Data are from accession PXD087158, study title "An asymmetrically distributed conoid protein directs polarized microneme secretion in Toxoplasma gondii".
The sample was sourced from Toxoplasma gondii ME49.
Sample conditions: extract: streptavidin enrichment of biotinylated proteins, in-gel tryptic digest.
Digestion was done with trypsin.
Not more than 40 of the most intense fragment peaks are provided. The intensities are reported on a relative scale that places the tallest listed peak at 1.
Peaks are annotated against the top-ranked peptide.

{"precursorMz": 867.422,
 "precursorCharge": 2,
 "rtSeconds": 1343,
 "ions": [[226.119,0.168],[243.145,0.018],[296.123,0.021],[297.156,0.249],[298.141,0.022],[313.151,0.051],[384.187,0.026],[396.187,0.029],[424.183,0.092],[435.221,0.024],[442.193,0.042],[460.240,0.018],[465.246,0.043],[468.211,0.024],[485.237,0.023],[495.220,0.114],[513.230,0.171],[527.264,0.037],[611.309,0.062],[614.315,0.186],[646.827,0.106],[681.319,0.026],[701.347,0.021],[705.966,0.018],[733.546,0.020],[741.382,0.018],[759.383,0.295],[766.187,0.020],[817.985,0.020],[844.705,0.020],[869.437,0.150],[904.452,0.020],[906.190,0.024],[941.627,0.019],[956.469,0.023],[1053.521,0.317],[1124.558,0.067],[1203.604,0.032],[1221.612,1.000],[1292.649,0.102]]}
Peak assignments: 460.240 (y4), 614.315 (y6), 701.347 (y7), 869.437 (y9), 435.221 (y9++), 956.469 (y10), 1053.521 (y11), 527.264 (y11++), 1124.558 (y12), 1221.612 (y13), 611.309 (y13++), 1292.649 (y14), 646.827 (y14++), 759.383 (y16++), 442.193 (b4), 513.230 (b5), 681.319 (b7), 1203.604 (y13-H2O), 296.123 (b3-H2O), 424.183 (b4-H2O), 495.220 (b5-H2O), 485.237 (a5), 226.119 (PQ internal), 297.156 (PQA internal), 313.151 (SPQ internal), 384.187 (SPQA internal), 465.246 (PQAPA internal), 468.211 (PGPSE internal)
First choice: ESPQAPAPSPASPGPSEK
Probability correct: 99%
Mods: none | Chemical formula: C74H116N20O28 | Monoisotopic mass: 1732.8268 Da | Intensity explained: 93% | Cleavages seen: 10 of 17 | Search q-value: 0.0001 | Source protein: Transmembrane protein (TGME49_311230, A0A125YPQ0) | Protein positions: 3257-3274